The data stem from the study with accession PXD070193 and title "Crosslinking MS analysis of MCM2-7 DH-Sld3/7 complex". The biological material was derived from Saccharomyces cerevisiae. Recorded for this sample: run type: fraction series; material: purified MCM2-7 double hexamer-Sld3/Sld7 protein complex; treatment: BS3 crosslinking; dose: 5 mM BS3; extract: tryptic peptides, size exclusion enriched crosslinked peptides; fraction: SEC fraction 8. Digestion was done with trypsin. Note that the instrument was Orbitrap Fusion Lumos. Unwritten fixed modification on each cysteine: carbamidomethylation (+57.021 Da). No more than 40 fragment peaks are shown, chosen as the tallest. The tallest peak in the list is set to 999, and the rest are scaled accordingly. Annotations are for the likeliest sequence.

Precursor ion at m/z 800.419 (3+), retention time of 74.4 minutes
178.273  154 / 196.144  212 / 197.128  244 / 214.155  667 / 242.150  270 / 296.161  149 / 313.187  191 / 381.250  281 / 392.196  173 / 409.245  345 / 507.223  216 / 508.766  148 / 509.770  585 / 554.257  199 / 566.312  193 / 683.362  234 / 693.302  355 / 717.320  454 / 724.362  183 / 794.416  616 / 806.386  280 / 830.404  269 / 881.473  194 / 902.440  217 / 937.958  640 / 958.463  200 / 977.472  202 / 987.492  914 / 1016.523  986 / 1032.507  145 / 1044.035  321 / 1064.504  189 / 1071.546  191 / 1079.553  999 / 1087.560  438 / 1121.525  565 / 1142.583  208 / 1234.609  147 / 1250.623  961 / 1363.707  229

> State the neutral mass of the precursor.
2398.235 Da. Working: subtract the proton mass 1.00728 from the m/z, then multiply by 3.

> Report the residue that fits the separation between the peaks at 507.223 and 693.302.
The distance between the peaks is 186.079, which fits the residue mass of tryptophan (W), 186.079.

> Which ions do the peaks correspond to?
m/z 214.155: a2
m/z 242.150: b2
m/z 296.161: b3-NH3
m/z 313.187: b3
m/z 392.196: y3
m/z 409.245: b4-NH3
m/z 507.223: y4
m/z 508.766: y8++
m/z 509.770: b10-H2O++
m/z 566.312: b11-H2O++
m/z 683.362: b13-H2O++
m/z 693.302: y5
m/z 794.416: precursor-H2O+++
m/z 806.386: y6
m/z 881.473: b9-H2O
m/z 902.440: y15++
m/z 937.958: y16++
m/z 987.492: y17++
m/z 1016.523: y8
m/z 1044.035: y18++
m/z 1079.553: y19++
m/z 1087.560: y9
m/z 1250.623: y10
m/z 1363.707: y11

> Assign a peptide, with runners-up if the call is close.
QIAIVASTDHIYAPLLWDNMK
Assignment confidence: 99%

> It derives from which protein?
Origin recognition complex subunit 2 (ORC2, P32833), residues 449 to 469.

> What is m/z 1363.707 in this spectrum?
m/z 1363.707 is labelled y11, which refers to the last 11 residues (IYAPLLWDNMK), charge 1+.

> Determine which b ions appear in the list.
b2 and b3.